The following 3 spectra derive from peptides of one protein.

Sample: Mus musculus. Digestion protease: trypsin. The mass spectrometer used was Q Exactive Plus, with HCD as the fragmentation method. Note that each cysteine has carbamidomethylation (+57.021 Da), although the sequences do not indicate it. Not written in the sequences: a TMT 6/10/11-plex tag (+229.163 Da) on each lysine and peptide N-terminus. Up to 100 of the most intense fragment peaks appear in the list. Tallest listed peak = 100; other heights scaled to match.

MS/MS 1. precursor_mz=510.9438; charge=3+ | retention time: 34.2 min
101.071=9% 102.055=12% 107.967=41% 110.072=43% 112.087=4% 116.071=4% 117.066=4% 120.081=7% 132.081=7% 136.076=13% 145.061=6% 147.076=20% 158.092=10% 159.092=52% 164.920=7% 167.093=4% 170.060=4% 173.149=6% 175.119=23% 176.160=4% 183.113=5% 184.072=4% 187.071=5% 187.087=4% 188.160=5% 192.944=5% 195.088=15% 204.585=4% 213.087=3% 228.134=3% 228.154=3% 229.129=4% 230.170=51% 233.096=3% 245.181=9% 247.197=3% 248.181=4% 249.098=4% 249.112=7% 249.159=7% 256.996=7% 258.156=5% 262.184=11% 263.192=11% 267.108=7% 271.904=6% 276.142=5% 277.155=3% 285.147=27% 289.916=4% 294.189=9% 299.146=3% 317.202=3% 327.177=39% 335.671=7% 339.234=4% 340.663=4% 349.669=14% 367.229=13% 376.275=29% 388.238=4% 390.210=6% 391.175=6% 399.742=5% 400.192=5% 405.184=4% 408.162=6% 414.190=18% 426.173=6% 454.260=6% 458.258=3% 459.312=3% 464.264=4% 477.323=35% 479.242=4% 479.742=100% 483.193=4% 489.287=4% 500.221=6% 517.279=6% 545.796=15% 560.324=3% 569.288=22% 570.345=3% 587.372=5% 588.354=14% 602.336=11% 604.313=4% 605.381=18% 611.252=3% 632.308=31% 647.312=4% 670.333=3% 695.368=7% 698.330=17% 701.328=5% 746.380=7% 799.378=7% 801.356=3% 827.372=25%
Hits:
1. HSDEEVQTK | very high
Fragment ions: 101.07 imm(Q), 102.06 imm(E), 110.07 imm(H), 230.17 intact tag, 276.14 b3-H2O^2+, 285.15 b3^2+, 294.19 y3-H2O^2+, 339.23 a1, 340.66 b4-H2O^2+, 349.67 b4^2+, 367.23 b1, 376.28 y1, 405.18 b5-H2O^2+, 414.19 b5^2+, 454.26 b2, 459.31 y2-H2O, 477.32 y2, 569.29 b3, 587.37 y3-H2O, 588.35 y3-NH3, 605.38 y3, 670.33 a4, 698.33 b4, 799.38 a5, 827.37 b5

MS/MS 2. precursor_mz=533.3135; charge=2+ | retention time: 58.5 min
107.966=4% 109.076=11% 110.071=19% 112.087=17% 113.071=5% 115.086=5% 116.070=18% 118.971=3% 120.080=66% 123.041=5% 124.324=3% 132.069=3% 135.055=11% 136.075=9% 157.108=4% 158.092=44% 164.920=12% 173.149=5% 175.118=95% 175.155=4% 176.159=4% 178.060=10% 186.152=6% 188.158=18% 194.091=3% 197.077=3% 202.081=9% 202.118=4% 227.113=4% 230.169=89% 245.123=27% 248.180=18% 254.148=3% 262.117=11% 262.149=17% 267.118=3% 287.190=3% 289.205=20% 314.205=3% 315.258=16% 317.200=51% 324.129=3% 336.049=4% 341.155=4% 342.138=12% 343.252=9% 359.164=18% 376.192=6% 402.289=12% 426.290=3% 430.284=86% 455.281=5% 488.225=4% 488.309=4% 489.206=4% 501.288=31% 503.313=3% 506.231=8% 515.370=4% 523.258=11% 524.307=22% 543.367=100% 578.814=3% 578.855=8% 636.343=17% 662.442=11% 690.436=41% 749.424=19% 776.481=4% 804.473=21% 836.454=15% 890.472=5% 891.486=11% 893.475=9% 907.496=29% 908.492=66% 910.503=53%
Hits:
1. SLLFNSR | very high
Fragment ions: 112.09 imm(R-NH3), 120.08 imm(F), 157.11 y1-H2O, 158.09 y1-NH3, 175.12 y1, 202.08 int(NS), 230.17 intact tag, 245.12 y2-NH3, 262.12 int(FN), 262.15 y2, 289.21 a1, 317.20 b1, 359.16 y3-NH3, 376.19 y3, 402.29 a2, 430.28 b2, 506.23 y4-NH3, 515.37 a3, 523.26 y4, 524.31 precursor-H2O^2+, 543.37 b3, 636.34 y5, 662.44 a4, 690.44 b4, 749.42 y6, 776.48 a5, 804.47 b5

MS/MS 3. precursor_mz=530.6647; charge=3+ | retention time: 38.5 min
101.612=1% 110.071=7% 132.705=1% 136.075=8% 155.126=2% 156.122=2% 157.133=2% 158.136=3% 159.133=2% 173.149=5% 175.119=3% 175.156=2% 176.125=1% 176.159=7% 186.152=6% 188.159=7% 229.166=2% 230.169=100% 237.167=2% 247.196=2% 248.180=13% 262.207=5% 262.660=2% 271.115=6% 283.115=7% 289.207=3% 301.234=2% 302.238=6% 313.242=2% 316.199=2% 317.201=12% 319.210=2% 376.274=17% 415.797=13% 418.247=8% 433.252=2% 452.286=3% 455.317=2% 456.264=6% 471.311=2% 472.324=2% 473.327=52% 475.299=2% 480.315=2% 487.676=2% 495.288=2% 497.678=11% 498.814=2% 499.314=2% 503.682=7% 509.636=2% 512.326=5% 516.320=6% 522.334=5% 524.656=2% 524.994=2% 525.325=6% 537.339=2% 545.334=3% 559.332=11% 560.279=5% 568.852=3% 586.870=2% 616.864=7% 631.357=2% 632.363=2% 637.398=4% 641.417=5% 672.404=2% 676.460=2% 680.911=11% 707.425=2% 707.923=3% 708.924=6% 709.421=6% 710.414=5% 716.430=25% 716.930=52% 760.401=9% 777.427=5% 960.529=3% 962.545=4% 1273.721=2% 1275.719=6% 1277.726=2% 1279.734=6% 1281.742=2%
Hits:
1. STVNEKPK | very high
Fragment ions: 230.17 intact tag, 237.17 y2^2+, 289.21 a1, 317.20 b1, 376.27 y1, 415.80 y3^2+, 418.25 b2, 455.32 y2-H2O, 471.31 y4-H2O^2+, 473.33 y2, 480.32 y4^2+, 524.66 precursor-H2O^3+, 524.99 precursor-NH3^3+, 537.34 y5^2+, 559.33 b6^2+, 586.87 y6^2+, 631.36 b4, 637.40 y7^2+, 760.40 b5

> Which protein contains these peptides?
Nipped-B-like protein (Nipbl, Q6KCD5).